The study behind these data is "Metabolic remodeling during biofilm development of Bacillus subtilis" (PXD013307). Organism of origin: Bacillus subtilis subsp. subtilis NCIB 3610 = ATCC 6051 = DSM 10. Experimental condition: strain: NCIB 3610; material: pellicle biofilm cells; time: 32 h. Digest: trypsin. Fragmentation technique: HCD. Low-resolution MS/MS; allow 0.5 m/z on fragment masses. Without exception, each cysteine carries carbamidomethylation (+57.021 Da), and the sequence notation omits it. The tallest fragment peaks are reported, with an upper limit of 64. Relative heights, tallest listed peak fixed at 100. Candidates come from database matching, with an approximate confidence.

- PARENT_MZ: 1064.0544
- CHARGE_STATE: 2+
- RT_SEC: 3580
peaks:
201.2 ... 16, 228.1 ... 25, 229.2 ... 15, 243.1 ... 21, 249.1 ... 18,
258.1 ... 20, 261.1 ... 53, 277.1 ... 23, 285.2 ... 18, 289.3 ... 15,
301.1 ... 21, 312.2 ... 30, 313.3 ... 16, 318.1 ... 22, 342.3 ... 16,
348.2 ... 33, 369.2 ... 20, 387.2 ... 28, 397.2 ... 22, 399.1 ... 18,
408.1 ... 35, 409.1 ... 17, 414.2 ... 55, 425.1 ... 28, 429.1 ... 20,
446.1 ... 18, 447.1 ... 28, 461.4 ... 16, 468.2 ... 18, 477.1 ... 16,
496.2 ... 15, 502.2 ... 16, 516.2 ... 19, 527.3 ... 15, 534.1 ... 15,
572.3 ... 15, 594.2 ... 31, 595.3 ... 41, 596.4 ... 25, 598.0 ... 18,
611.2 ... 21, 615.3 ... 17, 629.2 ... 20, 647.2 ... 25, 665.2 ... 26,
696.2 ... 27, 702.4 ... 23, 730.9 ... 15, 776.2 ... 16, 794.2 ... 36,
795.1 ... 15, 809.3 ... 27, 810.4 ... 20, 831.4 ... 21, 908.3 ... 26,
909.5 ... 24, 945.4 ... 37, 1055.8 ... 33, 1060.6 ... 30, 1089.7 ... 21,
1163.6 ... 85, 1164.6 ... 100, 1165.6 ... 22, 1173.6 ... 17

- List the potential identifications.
    GEMEFAEIGPGTVLTGLIHR - near certain, 99%

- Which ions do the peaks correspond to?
  312.2: y2, 318.1: b3, 408.1: y3-NH3, 425.1: y3, 429.1: b4-H2O, 447.1: b4, 594.2: b5, 595.3: y5, 647.2: b6-H2O, 665.2: b6, 696.2: y6, 776.2: b7-H2O, 794.2: b7, 795.1: b7 M+1, 809.3: y7, 908.3: y8, 1055.8: precursor-NH3^2, 1163.6: y11

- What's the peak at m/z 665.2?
  m/z 665.2: b6, the first 6 residues (GEMEFA), charge 1+.